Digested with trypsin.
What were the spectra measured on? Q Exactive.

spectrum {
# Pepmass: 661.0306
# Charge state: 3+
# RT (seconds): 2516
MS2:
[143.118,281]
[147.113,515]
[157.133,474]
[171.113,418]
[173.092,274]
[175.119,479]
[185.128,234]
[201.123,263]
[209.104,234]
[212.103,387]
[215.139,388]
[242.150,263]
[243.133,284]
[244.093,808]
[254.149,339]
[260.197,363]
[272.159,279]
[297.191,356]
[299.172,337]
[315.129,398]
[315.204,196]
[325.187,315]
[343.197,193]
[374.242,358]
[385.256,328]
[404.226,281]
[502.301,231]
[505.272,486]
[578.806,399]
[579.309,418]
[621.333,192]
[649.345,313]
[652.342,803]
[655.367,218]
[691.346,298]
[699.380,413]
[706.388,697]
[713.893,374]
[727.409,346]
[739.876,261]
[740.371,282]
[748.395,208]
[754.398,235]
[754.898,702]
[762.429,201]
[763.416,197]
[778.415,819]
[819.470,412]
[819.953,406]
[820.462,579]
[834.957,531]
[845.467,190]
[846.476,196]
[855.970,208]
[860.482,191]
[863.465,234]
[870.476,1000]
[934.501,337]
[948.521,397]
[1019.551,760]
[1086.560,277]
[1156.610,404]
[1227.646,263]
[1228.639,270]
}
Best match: LGTALQGLAHAEIGFQGGLK, 99%
Precursor mass error: -4.7 ppm | Share of listed intensity explained: 48% | Backbone bonds with an ion: 17 of 19 | Residues the ladder does not order: G7-L8
Marked peaks:
a2	143.118
y1	147.113
b2	171.113
int(GLA)	242.150
b3-H2O	254.149
y2	260.197
b3	272.159
int(LQG)	299.172
a4	315.204
y6++	325.187
b4	343.197
y4	374.242
y5	502.301
y11++	578.806
y11++ iso1	579.309
p-NH3+++	655.367
y14++	699.380
y7	706.388
y15-H2O++	754.398
y15-NH3++	754.898
y15++	763.416
y8	819.470
y16++	819.953
y16++ iso1	820.462
y17-H2O++	846.476
y19++	934.501
y9	948.521
y10	1019.551
y11	1156.610
y12	1227.646
y12 iso1	1228.639